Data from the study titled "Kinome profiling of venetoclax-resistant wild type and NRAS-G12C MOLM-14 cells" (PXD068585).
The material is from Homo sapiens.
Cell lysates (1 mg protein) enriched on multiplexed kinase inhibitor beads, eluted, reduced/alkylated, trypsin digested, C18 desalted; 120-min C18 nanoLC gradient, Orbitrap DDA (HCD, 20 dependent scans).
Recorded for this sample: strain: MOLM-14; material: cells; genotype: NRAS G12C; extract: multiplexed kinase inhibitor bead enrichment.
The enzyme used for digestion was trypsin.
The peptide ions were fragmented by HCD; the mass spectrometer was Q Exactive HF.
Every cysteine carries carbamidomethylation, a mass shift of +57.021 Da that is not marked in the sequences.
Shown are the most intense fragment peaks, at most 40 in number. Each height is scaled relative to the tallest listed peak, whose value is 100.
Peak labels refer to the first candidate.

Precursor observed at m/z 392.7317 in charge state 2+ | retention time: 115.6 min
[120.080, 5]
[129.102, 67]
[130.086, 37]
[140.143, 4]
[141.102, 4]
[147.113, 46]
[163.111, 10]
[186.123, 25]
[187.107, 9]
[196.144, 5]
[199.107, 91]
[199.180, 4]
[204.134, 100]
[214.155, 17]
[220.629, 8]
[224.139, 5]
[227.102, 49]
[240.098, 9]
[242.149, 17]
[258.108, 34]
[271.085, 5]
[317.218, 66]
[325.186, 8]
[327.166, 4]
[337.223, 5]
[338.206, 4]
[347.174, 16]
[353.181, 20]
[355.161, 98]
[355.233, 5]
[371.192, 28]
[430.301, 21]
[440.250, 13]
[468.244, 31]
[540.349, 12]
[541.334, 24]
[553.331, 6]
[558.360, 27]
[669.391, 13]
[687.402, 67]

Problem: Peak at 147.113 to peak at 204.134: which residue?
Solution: The residue matching the gap of 57.021 is glycine (G), residue mass 57.021.

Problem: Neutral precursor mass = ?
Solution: 783.449 Da; that is (m/z − 1.00728) times 2.

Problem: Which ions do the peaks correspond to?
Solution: y1 = 147.113; y2 = 204.134; y3 = 317.218; y4 = 430.301; y5 = 558.360; y6 = 687.402; b2 = 227.102; b3 = 355.161; b4 = 468.244; y1-H2O = 129.102; y1-NH3 = 130.086; y2-H2O = 186.123; y2-NH3 = 187.107; y5-NH3 = 541.334; y6-H2O = 669.391; a2 = 199.107; a3 = 327.166; a4 = 440.250; int. QI-CO = 214.155; int. EQ-H2O = 240.098; int. QI = 242.149; int. EQ = 258.108; int. EQI-H2O = 353.181; int. QIL = 355.233; int. EQI = 371.192

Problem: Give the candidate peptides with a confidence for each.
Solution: PEQILGK, 99%

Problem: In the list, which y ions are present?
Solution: y1, y2, y3, y4, y5 and y6.

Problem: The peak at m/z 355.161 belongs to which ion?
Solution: m/z 355.161 represents b3, namely the first 3 residues (PEQ), charge 1+.

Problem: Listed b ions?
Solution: b2, b3 and b4.